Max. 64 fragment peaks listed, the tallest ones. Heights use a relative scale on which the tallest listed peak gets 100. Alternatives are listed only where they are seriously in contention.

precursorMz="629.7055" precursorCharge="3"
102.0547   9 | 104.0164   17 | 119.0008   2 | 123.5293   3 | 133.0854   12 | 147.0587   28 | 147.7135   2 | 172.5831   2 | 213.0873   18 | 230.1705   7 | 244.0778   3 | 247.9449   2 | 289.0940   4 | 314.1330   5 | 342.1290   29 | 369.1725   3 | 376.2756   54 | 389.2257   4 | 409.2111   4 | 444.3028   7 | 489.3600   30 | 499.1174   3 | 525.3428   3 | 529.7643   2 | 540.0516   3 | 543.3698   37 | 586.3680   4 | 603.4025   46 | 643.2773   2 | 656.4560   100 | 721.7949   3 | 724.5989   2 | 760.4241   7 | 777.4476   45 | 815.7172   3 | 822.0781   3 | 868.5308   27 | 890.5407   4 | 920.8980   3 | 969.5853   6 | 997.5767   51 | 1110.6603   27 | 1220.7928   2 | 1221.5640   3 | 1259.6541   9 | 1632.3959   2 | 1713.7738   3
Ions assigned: 376.2756 y1 +K[TMT6plex]; 489.3600 y2 +L; 603.4025 y3 +N; 777.4476 y4 +C[Propionamide]; 389.2257 y4++; 890.5407 y5 +L; 444.3028 b2 +[TMT6plex]-LT; 543.3698 b3 +V; 656.4560 b4 +L; 868.5308 b6 +PD; 997.5767 b7 +E; 1110.6603 b8 +L; 760.4241 y4-NH3; 969.5853 a7; 213.0873 internal PD; 289.0940 internal C[Propionamide]N; 342.1290 internal PDE; 102.0547 E immonium; 230.1705 tag ion
Likeliest peptide: [TMT6plex]-LTVLPDELC[Propionamide]NLK[TMT6plex]
ID confidence: 99%
Alternative assignments: none close
Mods: a TMT 6/10/11-plex tag on the N-terminus, propionamide on C9 and a TMT 6/10/11-plex tag on K12; Precursor error: -0.3 ppm; Bonds covered: 9 of 11; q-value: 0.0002; Protein: Leucine-rich repeat-containing protein 57 (Lrrc57, Q9D1G5); Residues: 74-85; Measured neutral mass: 1886.095 Da; Residues whose order the peaks leave open: L1-T2, P5-D6

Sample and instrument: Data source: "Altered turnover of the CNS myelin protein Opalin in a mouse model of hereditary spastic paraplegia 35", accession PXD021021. The biological source of the sample is Mus musculus. Myelin purified from brain by sucrose gradient; acetone precipitation, DTT reduction, acrylamide alkylation, trypsin digestion, TMTsixplex labelling, OFFGEL fractionation (12 fractions), StageTip desalting; Easy-nLC C18 60 min gradient, Orbitrap Velos HCD top10. Sample conditions: material: brain myelin; mixed conditions: wild type and FA2H knockout at 6, 13 and 17 months. Protein digestion was performed with trypsin. The instrument used was LTQ Orbitrap Velos. Peaks come from MaxQuant's processed lists, in which most multiply charged fragments are given as 1+.